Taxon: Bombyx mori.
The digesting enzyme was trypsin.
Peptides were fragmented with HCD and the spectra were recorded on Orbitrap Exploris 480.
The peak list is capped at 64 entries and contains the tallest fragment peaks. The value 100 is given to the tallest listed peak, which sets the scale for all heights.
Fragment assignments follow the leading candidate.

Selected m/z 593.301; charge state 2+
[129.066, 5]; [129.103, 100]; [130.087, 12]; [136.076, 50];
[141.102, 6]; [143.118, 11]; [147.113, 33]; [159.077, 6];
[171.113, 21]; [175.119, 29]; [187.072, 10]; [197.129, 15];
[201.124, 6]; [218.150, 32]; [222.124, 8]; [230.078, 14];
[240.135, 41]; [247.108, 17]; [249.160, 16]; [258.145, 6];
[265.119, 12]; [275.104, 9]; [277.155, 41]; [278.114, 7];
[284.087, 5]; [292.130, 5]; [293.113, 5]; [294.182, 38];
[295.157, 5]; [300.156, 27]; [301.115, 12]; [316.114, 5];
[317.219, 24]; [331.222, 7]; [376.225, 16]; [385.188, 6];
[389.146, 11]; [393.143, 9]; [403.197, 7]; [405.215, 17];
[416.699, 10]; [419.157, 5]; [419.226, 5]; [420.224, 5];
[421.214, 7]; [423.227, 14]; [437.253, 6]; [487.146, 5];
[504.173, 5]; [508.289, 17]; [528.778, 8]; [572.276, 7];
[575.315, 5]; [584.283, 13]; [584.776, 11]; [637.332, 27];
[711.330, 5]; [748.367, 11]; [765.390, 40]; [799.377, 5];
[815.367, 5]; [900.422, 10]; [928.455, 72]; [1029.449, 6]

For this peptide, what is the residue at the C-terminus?
Arginine, i.e. R.

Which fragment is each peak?
* 175.119 = y(1)
* 437.253 = y(3)
* 508.289 = y(4)
* 637.332 = y(5)
* 765.390 = y(6)
* 928.455 = y(7)
* 528.778 = y(8)++
* 258.145 = b(2)
* 421.214 = b(3)
* 420.224 = y(3)-NH3
* 748.367 = y(6)-NH3
* 240.135 = b(2)-H2O
* 403.197 = b(3)-H2O
* 136.076 = Y immonium

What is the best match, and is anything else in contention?
EKYQEAYVR - 0.99

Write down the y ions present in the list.
y1, y3, y4, y5, y6, y7 and y8.

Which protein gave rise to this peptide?
Vitellogenin domain-containing protein (101743290, A0A8R2M810), residues 3480 to 3488.

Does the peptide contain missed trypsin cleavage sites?
The sequence shows 1: after K2.